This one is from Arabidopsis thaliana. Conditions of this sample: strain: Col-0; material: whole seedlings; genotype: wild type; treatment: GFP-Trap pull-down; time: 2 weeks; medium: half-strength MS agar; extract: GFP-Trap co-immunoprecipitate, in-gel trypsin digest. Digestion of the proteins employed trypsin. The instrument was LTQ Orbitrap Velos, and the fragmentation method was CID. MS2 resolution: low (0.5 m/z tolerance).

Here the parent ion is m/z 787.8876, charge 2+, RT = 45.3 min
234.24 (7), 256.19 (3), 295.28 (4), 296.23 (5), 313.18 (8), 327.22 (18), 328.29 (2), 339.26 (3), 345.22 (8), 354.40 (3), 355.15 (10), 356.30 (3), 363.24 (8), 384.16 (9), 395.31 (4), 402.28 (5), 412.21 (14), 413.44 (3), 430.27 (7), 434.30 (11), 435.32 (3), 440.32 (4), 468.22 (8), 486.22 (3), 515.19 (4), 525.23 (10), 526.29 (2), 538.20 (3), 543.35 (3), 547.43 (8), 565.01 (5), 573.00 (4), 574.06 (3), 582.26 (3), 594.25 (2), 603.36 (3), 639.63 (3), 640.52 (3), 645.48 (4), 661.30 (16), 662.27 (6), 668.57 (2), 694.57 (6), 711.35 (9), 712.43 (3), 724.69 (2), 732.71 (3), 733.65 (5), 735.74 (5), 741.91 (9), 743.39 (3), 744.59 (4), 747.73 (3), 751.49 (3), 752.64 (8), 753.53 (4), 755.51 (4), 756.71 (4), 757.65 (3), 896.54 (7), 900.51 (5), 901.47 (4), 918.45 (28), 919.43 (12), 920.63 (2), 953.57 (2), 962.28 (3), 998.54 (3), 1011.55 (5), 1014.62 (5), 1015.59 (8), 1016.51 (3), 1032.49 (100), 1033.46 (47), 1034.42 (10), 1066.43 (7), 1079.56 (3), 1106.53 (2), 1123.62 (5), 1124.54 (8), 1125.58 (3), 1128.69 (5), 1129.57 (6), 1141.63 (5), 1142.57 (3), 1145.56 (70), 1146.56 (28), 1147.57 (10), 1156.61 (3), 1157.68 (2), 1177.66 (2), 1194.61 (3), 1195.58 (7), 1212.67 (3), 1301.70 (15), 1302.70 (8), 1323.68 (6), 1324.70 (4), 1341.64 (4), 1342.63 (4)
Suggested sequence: E(cam)SGVINEQNLAESK
Match confidence: likely, 75%
Not ruled out: (cam)-ESGVINEQNLAESK [long shot, 5%]; (cam)-ESGVINEQNIAESK [long shot, 5%]
Observed mass: 1573.761 Da
Matched peaks (top candidate): 234.24 y2, 363.24 y3, 434.30 y4, 547.43 y5, 661.30 y6, 918.45 y8, 1032.49 y9, 1145.56 y10, 1301.70 y12, 430.27 b4, 543.35 b5, 1141.63 b10, 1212.67 b11, 1341.64 b12, 345.22 y3-H2O, 900.51 y8-H2O, 256.19 b2-H2O, 313.18 b3-H2O, 412.21 b4-H2O, 525.23 b5-H2O, 1011.55 b9-NH3, 1123.62 b10-H2O, 1124.54 b10-NH3, 1194.61 b11-H2O, 1195.58 b11-NH3, 1323.68 b12-H2O, 402.28 a4, 435.32 y4 M+1, 662.27 y6 M+1, 919.43 y8 M+1, 1033.46 y9 M+1, 1125.58 b10-NH3 M+1, 1142.57 b10 M+1, 1146.56 y10 M+1, 1302.70 y12 M+1, 1342.63 b12 M+1